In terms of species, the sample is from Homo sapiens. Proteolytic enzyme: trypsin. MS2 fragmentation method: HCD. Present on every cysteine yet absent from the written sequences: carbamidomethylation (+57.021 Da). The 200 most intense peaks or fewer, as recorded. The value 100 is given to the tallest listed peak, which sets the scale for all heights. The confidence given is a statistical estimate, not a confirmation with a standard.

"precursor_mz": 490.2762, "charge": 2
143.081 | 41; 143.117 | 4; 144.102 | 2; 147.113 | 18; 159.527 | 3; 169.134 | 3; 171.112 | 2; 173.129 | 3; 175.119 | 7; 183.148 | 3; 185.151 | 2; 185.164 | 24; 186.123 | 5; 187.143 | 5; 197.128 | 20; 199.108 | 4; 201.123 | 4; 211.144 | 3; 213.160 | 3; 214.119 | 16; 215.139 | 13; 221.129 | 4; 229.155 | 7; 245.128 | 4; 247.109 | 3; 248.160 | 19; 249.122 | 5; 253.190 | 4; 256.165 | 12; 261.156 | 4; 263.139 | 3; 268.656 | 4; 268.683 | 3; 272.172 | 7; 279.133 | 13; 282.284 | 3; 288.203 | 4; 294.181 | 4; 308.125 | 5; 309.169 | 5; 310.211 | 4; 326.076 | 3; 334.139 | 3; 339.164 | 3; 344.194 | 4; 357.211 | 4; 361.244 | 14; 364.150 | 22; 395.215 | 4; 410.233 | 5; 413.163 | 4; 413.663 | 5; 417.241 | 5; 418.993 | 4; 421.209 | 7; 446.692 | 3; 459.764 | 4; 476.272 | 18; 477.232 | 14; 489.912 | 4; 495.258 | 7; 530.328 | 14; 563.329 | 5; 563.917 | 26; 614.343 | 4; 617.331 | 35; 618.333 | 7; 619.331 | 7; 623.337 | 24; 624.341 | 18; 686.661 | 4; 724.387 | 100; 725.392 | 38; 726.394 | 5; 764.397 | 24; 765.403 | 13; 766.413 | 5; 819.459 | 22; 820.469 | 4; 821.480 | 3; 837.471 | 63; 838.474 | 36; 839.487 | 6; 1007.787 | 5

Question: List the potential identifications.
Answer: (+43.01)-VLTFDLTK
How sure: confident

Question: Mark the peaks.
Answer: 147.11 (y(1)+) | 248.16 (y(2)+) | 361.24 (y(3)+) | 476.27 (y(4)+) | 623.34 (y(5)+) | 724.39 (y(6)+) | 837.47 (y(7)+) | 143.08 (b(1)+) | 256.17 (b(2)+) | 357.21 (b(3)+) | 819.46 (y(7)-H2O+) | 410.23 (y(7)-H2O++) | 187.14 (LT-CO internal) | 197.13 (LT-H2O internal) | 215.14 (LT internal) | 221.13 (TF-CO internal) | 249.12 (TF internal) | 364.15 (TFD internal) | 477.23 (LTFD internal) | 624.34 (y(5)+ M+1) | 725.39 (y(6)+ M+1) | 726.39 (y(6)+ M+2) | 820.47 (y(7)-H2O+ M+1) | 821.48 (y(7)-H2O+ M+2) | 838.47 (y(7)+ M+1)

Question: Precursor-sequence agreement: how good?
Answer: Calc. m/z 490.2766, error -0.8 ppm.